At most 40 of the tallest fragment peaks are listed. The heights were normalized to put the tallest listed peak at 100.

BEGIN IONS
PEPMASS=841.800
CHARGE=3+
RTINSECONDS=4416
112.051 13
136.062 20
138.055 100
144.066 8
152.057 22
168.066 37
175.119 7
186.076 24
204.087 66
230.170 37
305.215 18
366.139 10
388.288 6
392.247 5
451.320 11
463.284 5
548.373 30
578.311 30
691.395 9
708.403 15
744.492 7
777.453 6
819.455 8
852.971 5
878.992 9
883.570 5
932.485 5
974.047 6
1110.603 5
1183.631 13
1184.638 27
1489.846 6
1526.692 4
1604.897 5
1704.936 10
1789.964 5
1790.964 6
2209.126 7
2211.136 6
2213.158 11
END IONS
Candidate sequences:
  (+304.21)-SADLQTNGC(+57.02)VTTARPVPK(+304.21) - 99%
Modified residues: a TMTpro tag on the N-terminus, carbamidomethylation on C9 and a TMTpro tag on K18
Calculated monoisotopic mass: 2522.3772 Da
Intensity explained: 26%
Bonds covered: 9 of 17
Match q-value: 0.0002
Protein: Arsenite methyltransferase (AS3MT, Q9HBK9)
Residues: 24-41
Protein's organism: Homo sapiens
Measured neutral mass: 2522.378 Da
Annotation: 578.31: b3 | 548.37: y2 | 305.22: tag ion | 708.40: y10-NH3++ | 451.32: y1 | 1704.94: y13 | 691.40: b4 | 819.46: b5 | 744.49: y4 | 1489.85: y11 | 392.25: b1 | 463.28: b2 | 852.97: y13++ | 883.57: y5-NH3

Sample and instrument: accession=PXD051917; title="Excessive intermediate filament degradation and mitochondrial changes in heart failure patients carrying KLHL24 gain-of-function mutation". Source species: Homo sapiens. The proteins were cleaved with trypsin. Instrument and fragmentation method: Orbitrap Exploris 480, HCD.